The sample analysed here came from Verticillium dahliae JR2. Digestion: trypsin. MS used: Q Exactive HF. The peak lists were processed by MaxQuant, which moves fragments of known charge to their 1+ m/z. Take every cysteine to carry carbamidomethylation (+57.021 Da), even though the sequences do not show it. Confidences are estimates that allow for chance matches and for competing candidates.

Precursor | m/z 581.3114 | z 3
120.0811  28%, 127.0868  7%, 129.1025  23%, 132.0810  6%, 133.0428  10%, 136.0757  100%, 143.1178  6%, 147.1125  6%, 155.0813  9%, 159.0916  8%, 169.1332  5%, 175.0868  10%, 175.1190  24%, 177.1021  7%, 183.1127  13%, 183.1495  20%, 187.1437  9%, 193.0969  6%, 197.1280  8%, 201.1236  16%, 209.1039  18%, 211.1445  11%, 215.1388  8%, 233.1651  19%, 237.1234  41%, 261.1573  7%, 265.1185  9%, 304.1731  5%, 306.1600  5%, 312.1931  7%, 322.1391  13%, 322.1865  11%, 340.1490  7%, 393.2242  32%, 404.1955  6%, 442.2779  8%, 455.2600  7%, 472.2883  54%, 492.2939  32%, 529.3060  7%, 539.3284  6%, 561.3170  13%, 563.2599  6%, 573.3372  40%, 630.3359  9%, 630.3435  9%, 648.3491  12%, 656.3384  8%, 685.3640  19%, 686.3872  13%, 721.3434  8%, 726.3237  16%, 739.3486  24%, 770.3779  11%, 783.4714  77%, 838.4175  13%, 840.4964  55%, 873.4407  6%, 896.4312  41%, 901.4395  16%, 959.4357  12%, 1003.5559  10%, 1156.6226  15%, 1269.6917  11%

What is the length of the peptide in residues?
A total of 16 residues.

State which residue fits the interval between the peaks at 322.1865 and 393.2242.
The gap equals 71.0377 and corresponds to alanine (A), which has a residue mass of 71.0371.

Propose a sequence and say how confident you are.
  HAIAVSCYGPLTPVTR (0.90)

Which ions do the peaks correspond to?
y1+ 175.1190, y4+ 472.2883, y5+ 573.3372, y7+ 783.4714, y8+ 840.4964, y9+ 1003.5559, b2+ 209.1039, b3+ 322.1865, b4+ 393.2242, b5+ 492.2939, b7+ 739.3486, b9+ 959.4357, y4-NH3+ 455.2600, b3-H2O+ 304.1731, b6-H2O+ 561.3170, b7-H2O+ 721.3434, GP-CO internal 127.0868, GP internal 155.0813, PV-CO internal 169.1332, VT-H2O internal 183.1127, PL-CO internal 183.1495, LT-CO internal 187.1437, PV internal 197.1280, VT internal 201.1236, PL internal 211.1445, LT internal 215.1388, PLT internal 312.1931, imm(C(cam)) 133.0428, imm(Y) 136.0757

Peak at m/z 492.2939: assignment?
m/z 492.2939 is labelled b5+, which refers to the first 5 residues (HAIAV), charge 1+.

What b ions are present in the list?
b2, b3, b4, b5, b7 and b9.